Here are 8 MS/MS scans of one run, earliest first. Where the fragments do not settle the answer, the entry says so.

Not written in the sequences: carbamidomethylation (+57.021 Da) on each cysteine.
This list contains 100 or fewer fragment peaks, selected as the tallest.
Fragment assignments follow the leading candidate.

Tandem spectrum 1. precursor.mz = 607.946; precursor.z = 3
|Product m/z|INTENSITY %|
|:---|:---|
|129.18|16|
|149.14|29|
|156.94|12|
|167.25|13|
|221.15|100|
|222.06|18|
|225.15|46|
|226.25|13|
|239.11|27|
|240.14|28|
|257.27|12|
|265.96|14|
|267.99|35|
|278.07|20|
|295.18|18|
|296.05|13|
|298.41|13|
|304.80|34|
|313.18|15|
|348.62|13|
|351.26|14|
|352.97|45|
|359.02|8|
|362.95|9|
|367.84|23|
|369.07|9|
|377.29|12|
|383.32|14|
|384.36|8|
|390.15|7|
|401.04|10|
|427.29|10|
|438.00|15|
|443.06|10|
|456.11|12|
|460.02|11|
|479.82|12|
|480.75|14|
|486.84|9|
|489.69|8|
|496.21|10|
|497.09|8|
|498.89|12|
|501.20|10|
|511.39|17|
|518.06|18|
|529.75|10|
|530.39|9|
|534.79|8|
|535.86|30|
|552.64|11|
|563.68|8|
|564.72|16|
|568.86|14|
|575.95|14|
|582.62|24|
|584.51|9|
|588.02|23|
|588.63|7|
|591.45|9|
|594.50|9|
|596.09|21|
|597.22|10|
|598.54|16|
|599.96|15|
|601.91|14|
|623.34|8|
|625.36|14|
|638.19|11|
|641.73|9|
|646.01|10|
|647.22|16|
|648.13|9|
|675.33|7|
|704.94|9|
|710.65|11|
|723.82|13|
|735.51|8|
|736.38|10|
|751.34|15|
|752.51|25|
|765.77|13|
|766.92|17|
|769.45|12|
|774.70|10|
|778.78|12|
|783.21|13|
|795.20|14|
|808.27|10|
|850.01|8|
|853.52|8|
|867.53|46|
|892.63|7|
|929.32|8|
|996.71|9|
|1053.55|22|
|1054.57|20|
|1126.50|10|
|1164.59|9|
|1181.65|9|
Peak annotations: 867.53 y8, 304.80 y5^2, 535.86 b9^2, 752.51 y7, 1053.55 y10, 511.39 y4, 383.32 y3, 769.45 b6, 257.27 b2, 498.89 y9^2, 591.45 y11^2 or y5-NH3, 1181.65 y11, 623.34 b5-H2O
Peptide: QQQQQQGEDGSPQAHR, 99%

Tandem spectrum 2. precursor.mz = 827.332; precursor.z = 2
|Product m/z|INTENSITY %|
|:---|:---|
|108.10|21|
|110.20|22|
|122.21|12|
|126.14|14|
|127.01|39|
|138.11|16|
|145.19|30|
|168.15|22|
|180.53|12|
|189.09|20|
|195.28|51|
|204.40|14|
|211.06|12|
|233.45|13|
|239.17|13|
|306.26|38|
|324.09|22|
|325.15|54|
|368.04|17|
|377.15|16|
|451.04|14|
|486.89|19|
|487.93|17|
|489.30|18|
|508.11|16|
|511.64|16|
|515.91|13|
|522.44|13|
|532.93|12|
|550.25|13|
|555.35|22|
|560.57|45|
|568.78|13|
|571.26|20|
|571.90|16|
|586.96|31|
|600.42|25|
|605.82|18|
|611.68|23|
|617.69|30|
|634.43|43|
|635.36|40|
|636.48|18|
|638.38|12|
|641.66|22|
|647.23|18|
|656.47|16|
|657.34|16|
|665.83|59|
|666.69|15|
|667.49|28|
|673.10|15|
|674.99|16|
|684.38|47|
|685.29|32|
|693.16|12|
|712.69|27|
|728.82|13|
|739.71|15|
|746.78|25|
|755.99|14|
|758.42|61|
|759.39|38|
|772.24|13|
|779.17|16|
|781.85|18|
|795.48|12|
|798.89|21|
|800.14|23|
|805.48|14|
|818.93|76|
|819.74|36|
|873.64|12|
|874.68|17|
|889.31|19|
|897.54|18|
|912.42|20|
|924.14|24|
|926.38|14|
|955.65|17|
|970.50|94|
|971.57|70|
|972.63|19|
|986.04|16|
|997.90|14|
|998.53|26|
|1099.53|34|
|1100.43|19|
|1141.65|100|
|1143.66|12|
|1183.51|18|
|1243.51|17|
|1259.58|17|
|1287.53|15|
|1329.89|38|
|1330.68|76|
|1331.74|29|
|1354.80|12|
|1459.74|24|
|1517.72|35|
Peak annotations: 970.50 y8, 1330.68 y11, 971.57 y8 M+1, 758.42 y6, 665.83 y11^2, 195.28 b2, 684.38 b6, 306.26 b3-H2O, 759.39 y6 M+1, 1099.53 y9, 1331.74 y11 M+1, 600.42 y4, 1459.74 y12, 324.09 b3, 555.35 b5, 1100.43 y9 M+1, 1259.58 y10, 657.34 y5
Peptide: HGEACEPDTGHCQR, 99%

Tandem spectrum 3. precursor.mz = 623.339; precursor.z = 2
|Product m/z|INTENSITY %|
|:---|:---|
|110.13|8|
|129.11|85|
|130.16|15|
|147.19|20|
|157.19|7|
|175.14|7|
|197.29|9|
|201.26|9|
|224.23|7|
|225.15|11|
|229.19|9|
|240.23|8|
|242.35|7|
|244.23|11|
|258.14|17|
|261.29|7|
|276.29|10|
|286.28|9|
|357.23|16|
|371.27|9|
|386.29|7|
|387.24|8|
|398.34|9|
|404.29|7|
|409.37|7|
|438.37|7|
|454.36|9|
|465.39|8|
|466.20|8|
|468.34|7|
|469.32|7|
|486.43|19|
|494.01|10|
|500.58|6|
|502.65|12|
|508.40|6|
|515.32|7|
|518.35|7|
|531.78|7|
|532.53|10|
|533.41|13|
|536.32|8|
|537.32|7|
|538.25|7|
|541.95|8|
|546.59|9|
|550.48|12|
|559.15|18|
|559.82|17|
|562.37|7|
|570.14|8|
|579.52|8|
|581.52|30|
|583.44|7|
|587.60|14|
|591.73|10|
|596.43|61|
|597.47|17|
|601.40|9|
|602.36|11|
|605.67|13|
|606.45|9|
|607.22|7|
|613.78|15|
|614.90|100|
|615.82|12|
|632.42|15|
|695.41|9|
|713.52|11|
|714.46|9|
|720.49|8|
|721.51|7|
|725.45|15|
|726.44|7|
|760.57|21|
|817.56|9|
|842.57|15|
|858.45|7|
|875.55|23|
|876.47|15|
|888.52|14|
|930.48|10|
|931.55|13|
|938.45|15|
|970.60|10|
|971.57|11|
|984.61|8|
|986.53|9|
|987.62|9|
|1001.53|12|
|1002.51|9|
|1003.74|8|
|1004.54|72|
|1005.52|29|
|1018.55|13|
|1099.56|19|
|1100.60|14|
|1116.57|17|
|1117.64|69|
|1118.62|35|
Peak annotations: 129.11 y1-H2O, 1004.54 y8, 1117.64 y9, 596.43 b5-H2O, 1118.62 y9 M+1, 1005.52 y8 M+1, 875.55 y7, 760.57 y6, 147.19 y1, 1099.56 b9, 486.43 b4, 597.47 b5-H2O M+1, 632.42 y5, 876.47 y7 M+1, 842.57 b7, 533.41 y4, 550.48 b9^2 or y9-H2O^2, 713.52 b6, 225.15 b2-NH3, 970.60 b8, 276.29 y2, 371.27 b3, 695.41 b6-H2O, 986.53 y8-H2O, 387.24 y3-NH3, 469.32 b4-NH3, 468.34 b4-H2O, 224.23 b2-H2O, 438.37 y7^2, 515.32 y4-H2O, 386.29 y3-H2O, 404.29 y3, 242.35 b2, 858.45 y7-NH3
Peptide: KLEDKVEQEK, 99%

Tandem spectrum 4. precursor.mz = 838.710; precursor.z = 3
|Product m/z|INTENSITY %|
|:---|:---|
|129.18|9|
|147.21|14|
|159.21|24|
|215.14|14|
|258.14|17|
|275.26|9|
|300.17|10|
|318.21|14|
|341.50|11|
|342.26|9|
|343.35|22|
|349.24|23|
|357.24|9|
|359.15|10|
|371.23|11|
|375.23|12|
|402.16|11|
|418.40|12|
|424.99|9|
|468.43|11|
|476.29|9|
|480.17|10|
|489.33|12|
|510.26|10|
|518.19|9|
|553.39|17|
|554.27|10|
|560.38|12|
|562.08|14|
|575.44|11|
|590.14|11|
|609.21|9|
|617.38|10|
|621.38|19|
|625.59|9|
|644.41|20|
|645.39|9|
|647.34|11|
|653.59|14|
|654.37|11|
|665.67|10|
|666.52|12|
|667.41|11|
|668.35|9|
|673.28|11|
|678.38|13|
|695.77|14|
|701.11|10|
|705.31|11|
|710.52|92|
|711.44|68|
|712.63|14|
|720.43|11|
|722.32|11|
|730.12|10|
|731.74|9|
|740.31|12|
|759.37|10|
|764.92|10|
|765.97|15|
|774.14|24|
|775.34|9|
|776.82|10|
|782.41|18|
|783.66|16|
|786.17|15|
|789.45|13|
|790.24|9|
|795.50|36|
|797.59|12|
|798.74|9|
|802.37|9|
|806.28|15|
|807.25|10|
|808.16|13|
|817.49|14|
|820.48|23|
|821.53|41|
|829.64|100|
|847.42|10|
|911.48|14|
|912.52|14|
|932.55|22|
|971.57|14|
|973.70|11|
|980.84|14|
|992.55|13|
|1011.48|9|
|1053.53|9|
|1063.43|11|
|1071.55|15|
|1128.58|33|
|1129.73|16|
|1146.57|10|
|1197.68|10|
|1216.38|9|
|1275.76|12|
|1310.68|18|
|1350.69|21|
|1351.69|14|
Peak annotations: 711.44 y7, 1128.58 y11, 343.35 y3, 782.41 y8, 258.14 b3, 1129.73 y11 M+1, 1071.55 y10, 817.49 b10, 712.63 y7 M+1, 911.48 y9, 560.38 b7, 722.32 b16^2, 617.38 b8, 802.37 b17^2, 1053.53 y10-H2O
Peptide: GEAASGSGAELQEQAGCEAPEAAAPR, 90%

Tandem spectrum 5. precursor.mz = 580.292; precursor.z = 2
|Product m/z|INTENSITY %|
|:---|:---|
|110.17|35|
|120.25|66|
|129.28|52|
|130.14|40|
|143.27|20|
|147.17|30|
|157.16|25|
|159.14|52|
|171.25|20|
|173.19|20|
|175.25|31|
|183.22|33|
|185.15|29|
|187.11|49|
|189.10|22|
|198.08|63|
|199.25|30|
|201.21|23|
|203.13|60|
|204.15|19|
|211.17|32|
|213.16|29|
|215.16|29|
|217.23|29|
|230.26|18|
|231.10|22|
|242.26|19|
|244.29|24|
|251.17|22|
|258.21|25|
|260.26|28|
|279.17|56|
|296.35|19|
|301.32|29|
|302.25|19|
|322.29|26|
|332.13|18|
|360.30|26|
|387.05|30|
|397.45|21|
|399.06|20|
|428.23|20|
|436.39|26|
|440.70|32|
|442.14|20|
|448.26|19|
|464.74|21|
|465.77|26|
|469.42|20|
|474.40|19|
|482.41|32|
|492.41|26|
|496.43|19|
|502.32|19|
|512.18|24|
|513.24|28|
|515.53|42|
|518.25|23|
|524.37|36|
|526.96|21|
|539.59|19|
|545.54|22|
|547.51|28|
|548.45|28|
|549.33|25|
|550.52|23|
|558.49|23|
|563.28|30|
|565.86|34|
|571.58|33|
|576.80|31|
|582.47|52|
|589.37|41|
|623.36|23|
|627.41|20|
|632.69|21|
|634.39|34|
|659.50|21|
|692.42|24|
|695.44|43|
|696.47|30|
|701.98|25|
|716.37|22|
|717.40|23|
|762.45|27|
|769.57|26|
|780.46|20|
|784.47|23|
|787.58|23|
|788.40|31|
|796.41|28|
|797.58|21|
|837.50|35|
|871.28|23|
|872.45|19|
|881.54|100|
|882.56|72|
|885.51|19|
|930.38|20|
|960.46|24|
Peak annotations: 881.54 y7, 882.56 y7 M+1, 120.25 a1, 279.17 b2, 159.14 Imm-W, 582.47 y5, 695.44 y6, 110.17 Imm-H, 571.58 prec-H2O^2, 147.17 y1, 260.26 y2, 692.42 b5, 251.17 a2, 397.45 y3, 242.26 y2-H2O
Peptide: M[Oxidation]MWINAHLK, 65%; or MM[Oxidation]WINAHLK, 30%

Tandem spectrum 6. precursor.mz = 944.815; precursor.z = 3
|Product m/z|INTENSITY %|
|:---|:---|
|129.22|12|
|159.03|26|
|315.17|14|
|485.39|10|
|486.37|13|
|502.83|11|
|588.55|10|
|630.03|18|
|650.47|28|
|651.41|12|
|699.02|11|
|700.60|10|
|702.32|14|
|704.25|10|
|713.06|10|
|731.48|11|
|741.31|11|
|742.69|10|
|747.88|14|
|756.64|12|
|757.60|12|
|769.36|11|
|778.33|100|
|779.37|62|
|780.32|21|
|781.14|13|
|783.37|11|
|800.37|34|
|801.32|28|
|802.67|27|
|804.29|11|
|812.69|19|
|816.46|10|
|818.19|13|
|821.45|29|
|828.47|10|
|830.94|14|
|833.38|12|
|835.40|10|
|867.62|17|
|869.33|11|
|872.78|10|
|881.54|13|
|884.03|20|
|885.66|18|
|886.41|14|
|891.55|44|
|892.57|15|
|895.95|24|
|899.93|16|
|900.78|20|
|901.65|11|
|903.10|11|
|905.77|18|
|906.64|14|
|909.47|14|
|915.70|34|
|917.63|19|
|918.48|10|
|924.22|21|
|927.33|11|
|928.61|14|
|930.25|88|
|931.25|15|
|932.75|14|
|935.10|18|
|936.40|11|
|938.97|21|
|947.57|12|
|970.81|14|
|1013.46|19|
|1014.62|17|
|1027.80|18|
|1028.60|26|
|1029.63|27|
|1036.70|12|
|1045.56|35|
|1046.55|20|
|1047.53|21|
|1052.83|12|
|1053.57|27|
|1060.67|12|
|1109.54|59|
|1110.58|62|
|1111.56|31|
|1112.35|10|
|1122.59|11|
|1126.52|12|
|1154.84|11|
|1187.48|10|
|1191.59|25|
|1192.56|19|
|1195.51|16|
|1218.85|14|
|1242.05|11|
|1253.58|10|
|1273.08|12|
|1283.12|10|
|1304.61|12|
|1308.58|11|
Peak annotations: nothing assigned
Peptide: unknown

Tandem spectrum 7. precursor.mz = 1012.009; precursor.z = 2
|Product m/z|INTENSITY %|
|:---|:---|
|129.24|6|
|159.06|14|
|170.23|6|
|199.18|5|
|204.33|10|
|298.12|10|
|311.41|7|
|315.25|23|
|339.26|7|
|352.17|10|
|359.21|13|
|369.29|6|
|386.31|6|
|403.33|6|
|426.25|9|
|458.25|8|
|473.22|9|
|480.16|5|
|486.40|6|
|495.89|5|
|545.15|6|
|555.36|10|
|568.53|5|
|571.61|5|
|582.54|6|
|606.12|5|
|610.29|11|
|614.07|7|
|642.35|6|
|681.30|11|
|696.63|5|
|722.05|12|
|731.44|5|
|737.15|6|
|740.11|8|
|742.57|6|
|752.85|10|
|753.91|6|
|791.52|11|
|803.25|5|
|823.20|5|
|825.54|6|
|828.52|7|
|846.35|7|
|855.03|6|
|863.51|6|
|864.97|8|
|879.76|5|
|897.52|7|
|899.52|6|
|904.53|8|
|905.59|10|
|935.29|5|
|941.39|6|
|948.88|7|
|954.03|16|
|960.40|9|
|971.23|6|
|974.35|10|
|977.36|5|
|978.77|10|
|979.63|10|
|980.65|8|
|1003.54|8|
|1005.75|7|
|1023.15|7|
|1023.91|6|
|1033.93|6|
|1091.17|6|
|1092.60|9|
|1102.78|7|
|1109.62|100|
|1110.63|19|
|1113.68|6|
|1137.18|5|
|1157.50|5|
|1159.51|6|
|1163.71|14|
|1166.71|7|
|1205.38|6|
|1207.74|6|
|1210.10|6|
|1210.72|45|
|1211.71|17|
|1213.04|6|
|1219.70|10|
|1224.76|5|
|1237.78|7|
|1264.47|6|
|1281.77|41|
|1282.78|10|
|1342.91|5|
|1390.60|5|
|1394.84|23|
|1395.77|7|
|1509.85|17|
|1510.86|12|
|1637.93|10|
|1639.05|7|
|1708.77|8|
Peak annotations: 1109.62 y10, 1210.72 y11, 1281.77 y12, 1394.84 y13, 315.25 b2, 1110.63 y10 M+1, 1211.71 y11 M+1, 1509.85 y14, 359.21 y3, 1510.86 y14 M+1, 610.29 y5, 681.30 y6, 555.36 y10^2, 1282.78 y12 M+1, 1637.93 y15, 298.12 b2-NH3, 1092.60 y10-NH3, 473.22 y4, 1639.05 y15 M+1, 897.52 b8-NH3, 828.52 y7, 742.57 b6, 855.03 y16^2, 899.52 y8, 369.29 b3-NH3, 386.31 b3, 486.40 a4
Peptide: WQAQDLATPLAFAHNPSR, 99%

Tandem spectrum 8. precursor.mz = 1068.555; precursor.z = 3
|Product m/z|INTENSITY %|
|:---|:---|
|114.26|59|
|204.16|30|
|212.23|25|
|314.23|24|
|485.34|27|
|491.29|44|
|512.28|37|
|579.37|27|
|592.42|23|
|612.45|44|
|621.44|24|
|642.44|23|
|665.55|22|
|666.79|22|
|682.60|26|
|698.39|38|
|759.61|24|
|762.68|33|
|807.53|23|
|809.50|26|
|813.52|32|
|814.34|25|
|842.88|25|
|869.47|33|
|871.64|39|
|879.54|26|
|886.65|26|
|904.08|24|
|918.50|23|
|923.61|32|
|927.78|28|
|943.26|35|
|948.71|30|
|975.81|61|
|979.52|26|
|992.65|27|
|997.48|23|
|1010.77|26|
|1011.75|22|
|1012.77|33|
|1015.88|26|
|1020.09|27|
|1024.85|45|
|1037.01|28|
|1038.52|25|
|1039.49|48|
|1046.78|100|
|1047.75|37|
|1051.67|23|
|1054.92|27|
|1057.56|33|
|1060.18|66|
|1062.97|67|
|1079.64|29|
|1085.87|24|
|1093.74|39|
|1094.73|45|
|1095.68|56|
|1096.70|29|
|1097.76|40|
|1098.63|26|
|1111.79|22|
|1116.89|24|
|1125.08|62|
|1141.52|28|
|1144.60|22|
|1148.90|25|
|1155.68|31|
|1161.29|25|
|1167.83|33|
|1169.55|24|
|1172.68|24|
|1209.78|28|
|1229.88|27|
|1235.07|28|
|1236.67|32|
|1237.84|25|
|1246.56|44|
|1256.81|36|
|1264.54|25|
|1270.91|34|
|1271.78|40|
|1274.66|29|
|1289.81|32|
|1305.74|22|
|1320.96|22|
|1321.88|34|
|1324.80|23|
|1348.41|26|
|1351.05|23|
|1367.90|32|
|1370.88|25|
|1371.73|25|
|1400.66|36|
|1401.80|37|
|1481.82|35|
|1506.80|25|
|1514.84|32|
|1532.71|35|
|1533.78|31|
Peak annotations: nothing assigned
Peptide: no reliable match

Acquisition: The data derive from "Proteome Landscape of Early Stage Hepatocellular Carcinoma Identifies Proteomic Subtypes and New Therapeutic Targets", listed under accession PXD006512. The origin of the sample is Homo sapiens. enzyme=trypsin. For these measurements the instrument was Orbitrap Fusion and fragmentation was done by HCD. Fragments were measured at unit resolution, so match them within 0.5 m/z.